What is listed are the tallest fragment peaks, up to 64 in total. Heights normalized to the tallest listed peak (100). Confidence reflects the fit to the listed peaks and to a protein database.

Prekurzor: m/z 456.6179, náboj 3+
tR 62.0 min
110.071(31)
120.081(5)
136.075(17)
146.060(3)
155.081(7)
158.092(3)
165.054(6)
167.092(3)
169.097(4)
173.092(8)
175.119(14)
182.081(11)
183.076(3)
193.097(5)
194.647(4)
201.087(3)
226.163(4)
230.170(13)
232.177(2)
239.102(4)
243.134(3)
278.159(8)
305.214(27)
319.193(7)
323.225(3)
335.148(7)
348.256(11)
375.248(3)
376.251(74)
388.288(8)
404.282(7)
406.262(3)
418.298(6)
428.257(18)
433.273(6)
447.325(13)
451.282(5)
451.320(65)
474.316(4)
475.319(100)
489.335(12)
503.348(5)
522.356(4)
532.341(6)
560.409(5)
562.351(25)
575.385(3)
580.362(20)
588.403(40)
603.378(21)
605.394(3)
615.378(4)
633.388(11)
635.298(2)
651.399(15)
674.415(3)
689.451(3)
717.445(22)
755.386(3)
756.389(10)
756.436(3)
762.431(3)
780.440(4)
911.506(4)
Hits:
1. (tmtpro)-AVIEAEK(tmtpro), confident, 98%
Mods: a TMTpro tag on the N-terminus and a TMTpro tag on K7 | Calculated mass: 1366.8317 Da | Mass error: +0.1 ppm | Share of listed intensity explained: 60% | Cleavages seen: 6 of 6 | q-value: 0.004 | Source protein: Erlin-1 (Erlin1, Q91X78) | Position in protein: 216-222 | Measured neutral mass: 1366.832 Da | Order not shown by the fragments: none
Identified fragments:
110.071(31) <?>
120.081(5) <?>
136.075(17) <?>
146.060(3) <?>
155.081(7) <?>
158.092(3) <?>
165.054(6) <?>
167.092(3) <?>
169.097(4) <?>
173.092(8) <internal EA-CO>
175.119(14) <?>
182.081(11) <?>
183.076(3) <internal EA-H2O>
193.097(5) <?>
194.647(4) <?>
201.087(3) <internal EA>
226.163(4) <y1++>
230.170(13) <?>
232.177(2) <?>
239.102(4) <?>
243.134(3) <internal IE>
278.159(8) <?>
305.214(27) <tag ion>
319.193(7) <?>
323.225(3) <?>
335.148(7) <?>
348.256(11) <a1+>
375.248(3) <?>
376.251(74) <b1+>
388.288(8) <?>
404.282(7) <?>
406.262(3) <?>
418.298(6) <?>
428.257(18) <?>
433.273(6) <?>
447.325(13) <a2+>
451.282(5) <?>
451.320(65) <y1+>
474.316(4) <?>
475.319(100) <b2+>
489.335(12) <?>
503.348(5) <?>
522.356(4) <?>
532.341(6) <?>
560.409(5) <a3+>
562.351(25) <y2-H2O+>
575.385(3) <?>
580.362(20) <y2+>
588.403(40) <b3+>
603.378(21) <?>
605.394(3) <?>
615.378(4) <?>
633.388(11) <y3-H2O+>
635.298(2) <?>
651.399(15) <y3+>
674.415(3) <?>
689.451(3) <a4+>
717.445(22) <b4+>
755.386(3) <?>
756.389(10) <?>
756.436(3) <?>
762.431(3) <y4-H2O+>
780.440(4) <y4+>
911.506(4) <?>

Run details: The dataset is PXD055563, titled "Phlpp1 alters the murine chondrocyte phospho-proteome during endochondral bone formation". The sample was taken from Mus musculus. Sample details: material: chondrocytes; extract: total protein (unenriched); fraction: 02. The proteins were cleaved with trypsin. The peptides were measured on Orbitrap Fusion Lumos.